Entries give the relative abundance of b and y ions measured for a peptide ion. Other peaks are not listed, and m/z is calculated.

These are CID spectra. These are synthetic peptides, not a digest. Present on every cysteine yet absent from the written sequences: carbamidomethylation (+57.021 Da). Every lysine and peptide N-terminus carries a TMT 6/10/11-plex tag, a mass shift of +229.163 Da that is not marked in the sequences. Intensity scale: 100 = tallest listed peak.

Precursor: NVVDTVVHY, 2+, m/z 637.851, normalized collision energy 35
(319.140,31)[y2+] (418.208,7)[y3+] (443.282,2)[b2+] (542.350,3)[b3+]
(547.314,67)[b8++] (618.325,14)[y5+] (657.377,24)[b4+] (758.425,8)[b5+]
(832.420,1)[y7+] (857.493,31)[b6+] (956.561,100)[b7+]

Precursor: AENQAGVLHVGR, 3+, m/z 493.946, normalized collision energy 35
(175.119,11)[y1+] (232.140,12)[y2+] (234.638,17)[y4++] (291.180,26)[y5++]
(301.207,23)[b1+] (331.209,42)[y3+] (340.714,12)[y6++] (369.224,22)[y7++]
(404.743,12)[y8++] (430.250,20)[b2+] (468.268,100)[y4+] (468.772,26)[y9++]
(525.794,7)[y10++] (544.293,20)[b3+] (575.314,37)[b9++] (581.352,91)[y5+]
(590.315,2)[y11++] (624.849,17)[b10++] (653.359,9)[b11++] (672.351,33)[b4+]
(680.420,19)[y6+] (737.442,78)[y7+] (743.389,16)[b5+] (800.410,54)[b6+]
(808.479,21)[y8+] (899.478,27)[b7+] (1012.562,10)[b8+]

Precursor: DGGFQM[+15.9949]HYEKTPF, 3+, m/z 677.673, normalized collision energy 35
(263.139,20)[y2+] (345.197,20)[b1+] (459.240,20)[b3+] (509.734,33)[b7++]
(575.808,67)[y7++] (591.266,93)[b8++] (606.308,20)[b4+] (649.326,7)[y8++]
(721.445,47)[y4+] (734.367,47)[b5+] (834.416,20)[b10++] (843.911,20)[y12++]
(850.487,100)[y5+] (881.402,40)[b6+] (884.940,13)[b11++] (1013.551,67)[y6+]
(1018.461,7)[b7+] (1150.609,7)[y7+]

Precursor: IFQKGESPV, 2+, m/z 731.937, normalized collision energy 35
(215.139,2)[y2+] (302.171,2)[y3+] (343.254,17)[b1+] (487.279,2)[y7++]
(488.235,16)[y5+] (490.323,8)[b2+] (516.834,10)[b5++] (581.355,100)[b6++]
(618.381,9)[b3+] (624.871,96)[b7++] (673.398,28)[b8++] (845.493,10)[y6+]
(973.552,5)[y7+] (975.639,3)[b4+] (1120.620,24)[y8+] (1161.703,4)[b6+]
(1248.735,6)[b7+]

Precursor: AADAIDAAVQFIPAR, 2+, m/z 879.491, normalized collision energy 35
(301.207,8)[b1+] (343.209,9)[y3+] (372.244,8)[b2+] (415.748,2)[y7++]
(456.293,4)[y4+] (486.785,4)[y9++] (487.271,71)[b3+] (558.308,24)[b4+]
(603.361,6)[y5+] (671.393,15)[b5+] (731.420,10)[y6+] (786.419,81)[b6+]
(830.488,8)[y7+] (857.457,12)[b7+] (901.525,10)[y8+] (928.494,20)[b8+]
(972.562,100)[y9+] (1027.562,13)[b9+] (1087.589,31)[y10+] (1155.621,10)[b10+]
(1200.674,15)[y11+] (1271.711,75)[y12+] (1302.689,10)[b11+] (1386.738,11)[y13+]
(1415.773,13)[b12+] (1457.775,15)[y14+] (1583.863,3)[b14+]

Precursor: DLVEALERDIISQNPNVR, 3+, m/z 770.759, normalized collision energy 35
(243.145,1)[y4++] (274.187,3)[y2+] (345.197,22)[b1+] (364.196,6)[y6++]
(458.281,15)[b2+] (464.254,1)[y8++] (485.283,19)[y4+] (557.350,24)[b3+]
(578.332,19)[b8++] (599.326,17)[y5+] (635.846,77)[b9++] (656.360,53)[y11++]
(686.392,54)[b4+] (692.388,21)[b10++] (720.881,8)[y12++] (727.385,17)[y6+]
(748.930,59)[b11++] (757.429,36)[b5+] (777.423,3)[y13++] (792.446,8)[b12++]
(812.942,100)[y14++] (814.417,62)[y7+] (856.475,24)[b13++] (870.513,27)[b6+]
(877.463,17)[y15++] (913.497,81)[b14++] (927.501,40)[y8+] (962.023,6)[b15++]
(983.539,54)[y17++] (999.556,21)[b7+] (1019.044,36)[b16++] (1040.585,41)[y9+]
(1068.578,22)[b17++] (1155.657,19)[b8+] (1270.684,3)[b9+] (1383.768,4)[b10+]
(1496.852,3)[b11+] (1711.943,1)[b13+]

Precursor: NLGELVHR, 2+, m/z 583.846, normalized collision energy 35
(175.119,19)[y1+] (312.178,7)[y2+] (344.213,29)[b1+] (411.246,7)[y3+]
(412.243,2)[y7++] (457.297,23)[b2+] (496.790,21)[b7++] (514.319,11)[b3+]
(524.330,56)[y4+] (643.361,68)[b4+] (653.373,4)[y5+] (710.394,35)[y6+]
(756.445,50)[b5+] (823.478,25)[y7+] (855.514,100)[b6+] (992.573,54)[b7+]